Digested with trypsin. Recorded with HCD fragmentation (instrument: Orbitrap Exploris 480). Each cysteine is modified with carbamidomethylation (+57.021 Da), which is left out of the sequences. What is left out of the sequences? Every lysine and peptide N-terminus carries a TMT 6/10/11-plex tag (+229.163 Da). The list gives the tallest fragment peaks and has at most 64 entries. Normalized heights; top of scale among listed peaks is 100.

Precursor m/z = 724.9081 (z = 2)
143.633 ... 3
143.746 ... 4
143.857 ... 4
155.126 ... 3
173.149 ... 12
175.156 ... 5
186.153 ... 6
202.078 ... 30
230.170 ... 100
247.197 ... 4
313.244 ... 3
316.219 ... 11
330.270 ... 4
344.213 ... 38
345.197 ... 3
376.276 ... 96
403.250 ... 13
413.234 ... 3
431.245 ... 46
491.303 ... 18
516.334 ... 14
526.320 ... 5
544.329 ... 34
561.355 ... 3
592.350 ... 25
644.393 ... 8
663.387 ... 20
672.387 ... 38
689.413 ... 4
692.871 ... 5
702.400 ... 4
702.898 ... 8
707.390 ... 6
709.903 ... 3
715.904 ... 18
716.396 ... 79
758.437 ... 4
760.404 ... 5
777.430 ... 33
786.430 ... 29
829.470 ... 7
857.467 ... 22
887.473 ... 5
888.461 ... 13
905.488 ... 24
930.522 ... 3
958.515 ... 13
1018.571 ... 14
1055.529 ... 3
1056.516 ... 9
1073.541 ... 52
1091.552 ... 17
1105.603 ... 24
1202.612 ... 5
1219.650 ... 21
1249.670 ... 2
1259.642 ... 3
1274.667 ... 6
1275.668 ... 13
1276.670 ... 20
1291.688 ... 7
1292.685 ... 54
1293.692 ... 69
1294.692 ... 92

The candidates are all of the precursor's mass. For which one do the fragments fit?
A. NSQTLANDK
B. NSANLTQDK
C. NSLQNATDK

(C)

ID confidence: 0.99
Peak assignments:
- 230.17: tag ion
- 316.22: a1+
- 344.21: b1+
- 376.28: y1+
- 403.25: a2+
- 413.23: b2-H2O+
- 431.25: b2+
- 491.30: y2+
- 516.33: a3+
- 526.32: b3-H2O+
- 544.33: b3+
- 592.35: y3+
- 644.39: a4+
- 663.39: y4+
- 672.39: b4+
- 715.90: precursor-H2O++
- 716.40: precursor-NH3++
- 758.44: a5+
- 760.40: y5-NH3+
- 777.43: y5+
- 786.43: b5+
- 829.47: a6+
- 857.47: b6+
- 887.47: y6-H2O+
- 888.46: y6-NH3+
- 905.49: y6+
- 930.52: a7+
- 958.52: b7+
- 1018.57: y7+
- 1055.53: b8-H2O+
- 1056.52: b8-NH3+
- 1073.54: b8+
- 1105.60: y8+